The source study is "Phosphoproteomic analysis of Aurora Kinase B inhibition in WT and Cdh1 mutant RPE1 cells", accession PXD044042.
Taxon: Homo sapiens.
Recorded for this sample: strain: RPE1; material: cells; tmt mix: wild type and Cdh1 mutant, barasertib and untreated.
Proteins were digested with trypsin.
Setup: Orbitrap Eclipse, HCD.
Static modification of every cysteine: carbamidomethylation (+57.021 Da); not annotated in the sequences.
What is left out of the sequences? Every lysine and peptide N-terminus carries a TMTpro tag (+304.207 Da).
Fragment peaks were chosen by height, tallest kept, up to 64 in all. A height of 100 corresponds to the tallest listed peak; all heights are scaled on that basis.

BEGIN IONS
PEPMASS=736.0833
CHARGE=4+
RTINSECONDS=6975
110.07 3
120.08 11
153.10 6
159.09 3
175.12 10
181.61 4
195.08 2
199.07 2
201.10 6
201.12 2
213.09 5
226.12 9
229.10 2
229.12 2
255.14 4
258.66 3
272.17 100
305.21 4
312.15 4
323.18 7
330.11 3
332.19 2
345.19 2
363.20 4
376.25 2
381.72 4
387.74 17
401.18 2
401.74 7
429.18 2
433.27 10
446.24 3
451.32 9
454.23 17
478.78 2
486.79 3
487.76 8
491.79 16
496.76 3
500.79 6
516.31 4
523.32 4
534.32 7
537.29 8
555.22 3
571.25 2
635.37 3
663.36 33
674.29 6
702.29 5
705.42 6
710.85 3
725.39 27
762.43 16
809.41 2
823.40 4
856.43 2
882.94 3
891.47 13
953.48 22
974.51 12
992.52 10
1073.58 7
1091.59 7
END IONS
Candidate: QTEVETVMS(ph)EVS(ph)GFPMPQLDPR
Probability: 90%
Alternatives: QTEVET(ph)VMSEVS(ph)GFPMPQLDPR, 5%
Same sequence; the site is what is uncertain.
Modifications: phosphorylation on S9 and phosphorylation on S12
Chemical formula: C114[13C]7H196N28[15N]2O46P2S2
Monoisotopic mass: 2940.3012 Da
Intensity explained: 67%
Cleavages seen: 12 of 21
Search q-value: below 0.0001
Protein: Bystin (BYSL, Q13895)
Residues: 159-180
Taxon: Homo sapiens
Order taken from the database: M8-F14, P17-D20
Ion assignments for the first candidate:
m/z 272.17: y2
m/z 663.36: b3
m/z 725.39: y6
m/z 953.48: y8
m/z 454.23: internal PQLD
m/z 762.43: b4
m/z 891.47: b5
m/z 974.51: b6-H2O
m/z 120.08: Imm-F
m/z 175.12: y1
m/z 433.27: b1
m/z 992.52: b6
m/z 226.12: internal PQ
m/z 1091.59: b7
m/z 534.32: b2
m/z 1073.58: b7-H2O
m/z 201.10: internal PM-CO
m/z 213.09: internal DP
m/z 255.14: y2-NH3
m/z 363.20: y6^2
m/z 305.21: tag ion
m/z 516.31: b2-H2O
m/z 635.37: a3
m/z 856.43: y7
m/z 229.12: internal EV
m/z 229.10: internal PM
m/z 201.12: internal TV